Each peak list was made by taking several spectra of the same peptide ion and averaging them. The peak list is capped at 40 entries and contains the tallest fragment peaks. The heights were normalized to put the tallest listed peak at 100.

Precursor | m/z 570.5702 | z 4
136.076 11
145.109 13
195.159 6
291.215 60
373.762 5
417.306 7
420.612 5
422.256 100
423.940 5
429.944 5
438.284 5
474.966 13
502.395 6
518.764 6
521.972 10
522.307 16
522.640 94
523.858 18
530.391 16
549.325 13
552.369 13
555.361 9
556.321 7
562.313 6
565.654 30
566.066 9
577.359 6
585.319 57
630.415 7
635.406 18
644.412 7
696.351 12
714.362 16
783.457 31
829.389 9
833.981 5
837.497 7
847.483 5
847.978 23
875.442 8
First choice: [iTRAQ4plex]-K[iTRAQ4plex]IPFK[iTRAQ4plex]GPSYDEYMK[iTRAQ4plex], 99%
Modifications: an iTRAQ 4-plex tag on the N-terminus, an iTRAQ 4-plex tag on K1, an iTRAQ 4-plex tag on K5 and an iTRAQ 4-plex tag on K14 | Molecular formula: C96[13C]12H167N21[15N]4O26S | Calculated monoisotopic mass: 2278.2519 Da
Matched peaks:
| m/z | ion |
|---|---|
| 136.08 | immonium Y |
| 145.11 | whole tag |
| 291.22 | y1 |
| 417.31 | b1 |
| 422.26 | y2 |
| 429.94 | b8^3 |
| 502.40 | a2 |
| 522.64 | b10^3 |
| 523.86 | b5^2 |
| 530.39 | b2 |
| 552.37 | b6^2 |
| 565.65 | b11^3 |
| 566.07 | parent-H2O^4 |
| 585.32 | y3 |
| 630.42 | IPFK[iTRAQ4plex] internal |
| 635.41 | b8-H2O^2 |
| 644.41 | b8^2 |
| 696.35 | y4-H2O |
| 714.36 | y4 |
| 783.46 | b10^2 |
| 829.39 | y5 |
| 847.98 | b11^2 |
| 875.44 | y12^2 |

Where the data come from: The biological material was derived from Plasmodium falciparum. Spectra were acquired by HCD fragmentation.